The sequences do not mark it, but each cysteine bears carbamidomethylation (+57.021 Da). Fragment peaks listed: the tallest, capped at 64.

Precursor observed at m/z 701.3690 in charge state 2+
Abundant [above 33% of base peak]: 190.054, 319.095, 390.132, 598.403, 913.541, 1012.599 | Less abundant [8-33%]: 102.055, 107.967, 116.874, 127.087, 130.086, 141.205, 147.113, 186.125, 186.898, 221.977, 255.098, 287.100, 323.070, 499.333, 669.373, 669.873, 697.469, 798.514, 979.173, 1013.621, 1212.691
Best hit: [+42.0106]-M[+15.9949]EAVDTVVRPVK
Assignment confidence: 0.90
Share of listed intensity explained: 77%
Cleavages seen: 9 of 11
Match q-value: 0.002
Explained peaks: [(102.055, "imm(E)"), (130.086, "y1-NH3"), (147.113, "y1"), (190.054, "b1"), (255.098, "b2-CH4SO"), (319.095, "b2"), (390.132, "b3"), (499.333, "y4"), (598.403, "y5"), (669.373, "p-CH4SO²⁺"), (669.873, "p-CH4SO²⁺ iso1"), (697.469, "y6"), (798.514, "y7"), (913.541, "y8"), (1012.599, "y9"), (1212.691, "y11")]

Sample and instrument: Species listed for the study: Physcomitrium patens and Arabidopsis thaliana. The digestion used trypsin. Instrument: Q Exactive.